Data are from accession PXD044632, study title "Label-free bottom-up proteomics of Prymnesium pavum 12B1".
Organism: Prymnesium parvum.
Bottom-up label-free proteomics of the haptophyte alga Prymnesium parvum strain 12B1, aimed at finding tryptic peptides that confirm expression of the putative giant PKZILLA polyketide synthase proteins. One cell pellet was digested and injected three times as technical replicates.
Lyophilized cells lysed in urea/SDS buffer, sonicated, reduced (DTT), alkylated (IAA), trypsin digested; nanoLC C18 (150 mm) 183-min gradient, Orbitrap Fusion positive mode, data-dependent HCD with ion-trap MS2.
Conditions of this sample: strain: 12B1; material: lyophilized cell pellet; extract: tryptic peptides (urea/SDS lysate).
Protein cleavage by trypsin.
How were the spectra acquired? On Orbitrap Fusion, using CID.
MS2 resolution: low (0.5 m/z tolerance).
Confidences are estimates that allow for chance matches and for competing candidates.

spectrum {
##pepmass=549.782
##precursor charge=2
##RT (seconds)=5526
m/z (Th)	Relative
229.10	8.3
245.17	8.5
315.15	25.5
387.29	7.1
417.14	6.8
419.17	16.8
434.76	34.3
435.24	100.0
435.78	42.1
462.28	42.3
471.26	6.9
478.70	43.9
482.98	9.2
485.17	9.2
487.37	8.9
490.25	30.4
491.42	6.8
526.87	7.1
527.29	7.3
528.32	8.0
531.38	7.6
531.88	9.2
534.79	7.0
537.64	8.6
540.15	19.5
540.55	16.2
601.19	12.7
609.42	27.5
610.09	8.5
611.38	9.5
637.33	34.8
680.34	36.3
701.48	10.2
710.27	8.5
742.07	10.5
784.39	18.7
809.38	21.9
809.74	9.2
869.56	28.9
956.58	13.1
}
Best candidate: AAFEAFFPAK (confident)
Modifications: none
Elemental formula: C55H75N11O13
Share of listed intensity explained: 43%
Protein's organism: Prymnesium parvum
Observed mass: 1097.549 Da
Residues whose order the peaks leave open: P8-K10
Interpreted peaks: 315.15 y3, 419.17 b4, 462.28 y4, 478.70 y8 2+, 490.25 b5, 491.42 b5 M+1, 609.42 y5, 637.33 b6, 680.34 y6, 784.39 b7, 809.38 y7, 956.58 y8